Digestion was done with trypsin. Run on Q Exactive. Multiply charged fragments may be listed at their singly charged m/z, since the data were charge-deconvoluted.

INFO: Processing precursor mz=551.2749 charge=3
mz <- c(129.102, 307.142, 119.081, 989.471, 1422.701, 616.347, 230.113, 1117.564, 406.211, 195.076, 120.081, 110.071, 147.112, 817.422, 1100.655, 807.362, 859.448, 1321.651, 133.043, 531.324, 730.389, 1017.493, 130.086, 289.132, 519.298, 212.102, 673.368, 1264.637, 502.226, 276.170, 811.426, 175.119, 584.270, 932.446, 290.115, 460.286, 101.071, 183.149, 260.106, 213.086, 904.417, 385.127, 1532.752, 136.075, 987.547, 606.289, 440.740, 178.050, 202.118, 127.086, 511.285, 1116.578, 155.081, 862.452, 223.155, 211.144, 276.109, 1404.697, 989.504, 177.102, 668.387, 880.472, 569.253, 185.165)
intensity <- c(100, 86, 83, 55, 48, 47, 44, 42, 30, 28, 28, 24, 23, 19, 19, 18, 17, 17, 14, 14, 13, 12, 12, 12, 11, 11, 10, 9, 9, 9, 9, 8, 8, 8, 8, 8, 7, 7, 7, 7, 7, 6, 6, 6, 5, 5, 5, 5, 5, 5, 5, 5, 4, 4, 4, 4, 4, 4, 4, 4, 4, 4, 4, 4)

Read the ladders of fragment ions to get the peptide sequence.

The neutral mass calculated from the precursor m/z 551.2749 and charge 3+ is 1650.803 Da.

y series | from C-terminus | start H2O + H+ (19.018):
y1 147.112: +128.094 = K
y2 307.142: +160.030 = C(+57.02)
y3 406.211: +99.069 = V
y4 519.298: +113.087 = L/I
y5 616.347: +97.049 = P
y6 673.368: +57.021 = G
y7 730.389: +57.021 = G
y8 817.422: +87.033 = S
y9 932.446: +115.024 = D
y10 989.471: +57.025 = G
y11 1117.564: +128.093 = K
y12 1264.637: +147.073 = F
y13 1321.651: +57.014 = G
y14 1422.701: +101.050 = T
The whole peptide (MH+) lies 229.11 above the last y ion, matching a gap that could be Q + T

So far the sequence reads <229.11>TGFKGDSGGPLVC(+57.02)K, with masses in place of the unread parts. Mass does not tell L from I, so L stands for either.

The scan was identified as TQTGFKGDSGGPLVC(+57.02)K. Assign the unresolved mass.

229.11: TQ, 229.106 by calculation
Whole peptide: calculated 1650.804 Da, measured 1650.803.

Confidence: 99%
What each peak is: 101.071: imm Q; 120.081: imm F; 127.086: int GP-CO; 129.102: y1-H2O; 130.086: y1-NH3; 133.043: imm C(cam); 147.112: y1; 155.081: int GP; 183.149: int PL-CO; 202.118: a2; 211.144: int PL; 212.102: b2-H2O; 213.086: b2-NH3; 230.113: b2; 260.106: int VC(+57.02); 276.170: int FK; 289.132: y2-H2O; 290.115: y2-NH3; 307.142: y2; 406.211: y3; 519.298: y4; 616.347: y5; 673.368: y6; 730.389: y7; 817.422: y8; 904.417: b9-H2O; 932.446: y9; 989.471: y10; 1117.564: y11; 1264.637: y12; 1321.651: y13; 1404.697: y14-H2O; 1422.701: y14; 1532.752: y15-H2O